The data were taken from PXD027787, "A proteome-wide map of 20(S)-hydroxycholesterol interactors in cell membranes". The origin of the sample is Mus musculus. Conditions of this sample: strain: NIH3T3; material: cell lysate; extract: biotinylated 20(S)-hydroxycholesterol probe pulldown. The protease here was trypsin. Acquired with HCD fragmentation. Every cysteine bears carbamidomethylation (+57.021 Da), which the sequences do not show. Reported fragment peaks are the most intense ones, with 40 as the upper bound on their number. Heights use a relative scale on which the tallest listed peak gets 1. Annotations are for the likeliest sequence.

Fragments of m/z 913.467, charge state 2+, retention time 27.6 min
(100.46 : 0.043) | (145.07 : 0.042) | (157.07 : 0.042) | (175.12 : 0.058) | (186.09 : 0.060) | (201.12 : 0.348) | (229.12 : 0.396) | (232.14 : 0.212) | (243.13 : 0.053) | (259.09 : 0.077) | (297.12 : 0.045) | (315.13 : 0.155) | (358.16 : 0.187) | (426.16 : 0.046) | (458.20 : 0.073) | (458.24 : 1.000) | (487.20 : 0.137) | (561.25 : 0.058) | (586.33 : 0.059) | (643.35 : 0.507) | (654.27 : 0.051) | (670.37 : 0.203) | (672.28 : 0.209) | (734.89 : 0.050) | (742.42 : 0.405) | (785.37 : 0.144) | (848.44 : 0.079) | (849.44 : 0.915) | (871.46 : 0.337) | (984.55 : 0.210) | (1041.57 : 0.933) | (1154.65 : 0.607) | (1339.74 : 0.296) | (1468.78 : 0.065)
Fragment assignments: y1 +R 175.12; y2 +G 232.14; y4 +PE 458.24; y5 +K 586.33; y6 +G 643.35; y7 +V 742.42; y8 +E 871.46; y9 +L 984.55; y10 +G 1041.57; y11 +L 1154.65; y13 +GQ 1339.74; y13(2+) 670.37; y14 +E 1468.78; y14(2+) 734.89; b2 +DL 229.12; b3 +E 358.16; b4 +E 487.20; b6 +GQ 672.28; b7 +L 785.37; b6-H2O 654.27; a2 201.12; GQ internal 186.09; LE internal 243.13; EE internal 259.09; EGQ-H2O internal 297.12; EGQ internal 315.13
First choice: DLEEGQLGLEVGKPEGR
How sure: very strong
Also possible: none in contention
Modified residues: none
Molecular formula: C77H128N22O29
Explained intensity: 84%
Backbone bonds with an ion: 13 of 16
Neutral mass: 1824.919 Da
Residues whose order the peaks leave open: D1-L2, G5-Q6, P14-E15